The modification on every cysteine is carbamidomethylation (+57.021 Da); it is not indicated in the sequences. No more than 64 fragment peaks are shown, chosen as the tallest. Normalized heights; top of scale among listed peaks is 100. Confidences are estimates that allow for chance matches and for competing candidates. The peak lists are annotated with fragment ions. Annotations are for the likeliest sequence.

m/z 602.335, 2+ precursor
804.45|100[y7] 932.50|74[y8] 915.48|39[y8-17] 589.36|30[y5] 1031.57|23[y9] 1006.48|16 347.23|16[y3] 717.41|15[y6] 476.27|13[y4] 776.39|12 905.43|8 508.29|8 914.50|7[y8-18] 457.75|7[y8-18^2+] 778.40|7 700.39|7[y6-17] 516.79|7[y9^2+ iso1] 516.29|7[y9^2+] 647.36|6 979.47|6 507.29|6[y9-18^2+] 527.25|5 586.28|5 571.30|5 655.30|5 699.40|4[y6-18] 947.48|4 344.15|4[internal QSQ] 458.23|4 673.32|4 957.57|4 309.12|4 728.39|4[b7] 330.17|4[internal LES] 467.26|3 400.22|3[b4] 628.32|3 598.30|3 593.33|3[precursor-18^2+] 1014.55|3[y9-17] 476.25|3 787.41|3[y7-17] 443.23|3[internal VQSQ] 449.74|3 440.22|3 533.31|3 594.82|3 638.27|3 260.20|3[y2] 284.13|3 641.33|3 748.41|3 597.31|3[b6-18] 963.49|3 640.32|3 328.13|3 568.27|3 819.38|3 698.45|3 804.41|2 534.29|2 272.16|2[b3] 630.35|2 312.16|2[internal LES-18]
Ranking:
1. TAVQSQLESIK - near certain
PTMs: none | Formula: C51H90N14O19 | Cleavages seen: 8 of 10 | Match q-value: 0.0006 | Residues whose order the peaks leave open: T1-A2, I10-K11

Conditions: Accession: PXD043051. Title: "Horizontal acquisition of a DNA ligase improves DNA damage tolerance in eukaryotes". The specimen is from Adineta vaga. Sample details: material: whole animal soluble protein extract. Proteolysis: trypsin. MS used: timsTOF Pro.